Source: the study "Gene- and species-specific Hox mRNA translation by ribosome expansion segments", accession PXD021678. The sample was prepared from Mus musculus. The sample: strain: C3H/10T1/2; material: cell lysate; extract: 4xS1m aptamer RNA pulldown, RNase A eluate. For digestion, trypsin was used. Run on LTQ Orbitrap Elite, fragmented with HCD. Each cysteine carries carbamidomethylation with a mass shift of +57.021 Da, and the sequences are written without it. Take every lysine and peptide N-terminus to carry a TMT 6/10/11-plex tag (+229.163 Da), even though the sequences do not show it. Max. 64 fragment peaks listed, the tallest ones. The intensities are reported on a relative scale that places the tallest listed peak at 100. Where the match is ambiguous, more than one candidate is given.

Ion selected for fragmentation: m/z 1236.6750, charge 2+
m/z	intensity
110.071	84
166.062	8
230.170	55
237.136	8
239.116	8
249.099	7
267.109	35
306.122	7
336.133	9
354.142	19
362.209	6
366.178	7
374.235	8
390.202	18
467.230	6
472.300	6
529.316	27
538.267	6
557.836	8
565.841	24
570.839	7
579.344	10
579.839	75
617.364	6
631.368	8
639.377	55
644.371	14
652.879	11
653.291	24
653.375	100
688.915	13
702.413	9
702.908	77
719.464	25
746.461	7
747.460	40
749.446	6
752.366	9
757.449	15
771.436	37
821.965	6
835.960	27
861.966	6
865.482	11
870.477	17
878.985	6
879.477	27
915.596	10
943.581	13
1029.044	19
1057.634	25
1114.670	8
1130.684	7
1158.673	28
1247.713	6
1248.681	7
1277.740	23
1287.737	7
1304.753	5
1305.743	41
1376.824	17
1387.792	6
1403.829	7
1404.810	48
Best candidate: CKPVNTFVHESLADVQAV
Posterior probability: 99%
Theoretical neutral mass: 2471.3248 Da | Matched intensity: 47% | Backbone bonds with an ion: 11 of 17 | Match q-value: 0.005 | Protein: Ribonuclease pancreatic (RNASE1, P61823) | Neutral mass: 2471.335 Da | Termini: one end was not made by the enzyme
Assignments: [(110.07, "immonium H"), (230.17, "tag ion"), (336.13, "internal HES-H2O"), (354.14, "internal HES"), (362.21, "a1"), (366.18, "internal VHE"), (390.20, "b1"), (719.46, "a2"), (747.46, "b2"), (771.44, "b9²⁺"), (835.96, "b10²⁺"), (870.48, "b11-H2O²⁺"), (879.48, "b11²⁺"), (943.58, "b4"), (1029.04, "b14²⁺"), (1057.63, "b5"), (1130.68, "a6"), (1158.67, "b6"), (1277.74, "a7"), (1287.74, "b7-H2O"), (1305.74, "b7"), (1376.82, "a8"), (1387.79, "b8-NH3"), (1404.81, "b8")]